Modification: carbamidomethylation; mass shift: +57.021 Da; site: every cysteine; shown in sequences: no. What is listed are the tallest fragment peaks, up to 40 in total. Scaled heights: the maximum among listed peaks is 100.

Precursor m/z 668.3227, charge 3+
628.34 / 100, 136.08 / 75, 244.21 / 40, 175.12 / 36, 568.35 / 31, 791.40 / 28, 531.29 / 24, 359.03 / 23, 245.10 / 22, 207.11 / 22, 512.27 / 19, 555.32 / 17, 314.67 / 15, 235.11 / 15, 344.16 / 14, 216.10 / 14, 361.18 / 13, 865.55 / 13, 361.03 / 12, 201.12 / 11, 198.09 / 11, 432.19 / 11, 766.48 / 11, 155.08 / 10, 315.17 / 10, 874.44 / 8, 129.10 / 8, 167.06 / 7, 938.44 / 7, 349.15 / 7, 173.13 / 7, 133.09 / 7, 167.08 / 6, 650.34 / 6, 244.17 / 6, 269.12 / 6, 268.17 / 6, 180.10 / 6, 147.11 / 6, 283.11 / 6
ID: YANTVLSGGTTM(ox)YPGIADR, probable, 90%
Modified residues: oxidation on M12 | Monoisotopic mass: 2001.9466 Da | Share of listed intensity explained: 61% | Bonds covered: 8 of 18 | Observed mass: 2001.946 Da | Order taken from the database: Y1-A2, T4-T11, G15-I16, A17-D18
Interpreted peaks: imm(Y) = 136.08 | internal-PG = 155.08 | internal-TV-CO = 173.13 | y1 = 175.12 | internal-NT-H2O = 198.09 | internal-TV = 201.12 | a2 = 207.11 | internal-NT = 216.10 | b2 = 235.11 | internal-PGI = 268.17 | y6++ = 314.67 | b3 = 349.15 | y3 = 361.18 | b4-H2O = 432.19 | y5 = 531.29 | y6 = 628.34 | y7 = 791.40 | y8-CH4SO = 874.44 | y8 = 938.44

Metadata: Sampled organism(s): Homo sapiens. The sample: material: primary macrophages; treatment: uninfected; time: 6 h; extract: phosphopeptide enrichment (iron affinity); method: Q Exactive positive DDA top10 HCD, 110 min gradient. Frag. method: HCD.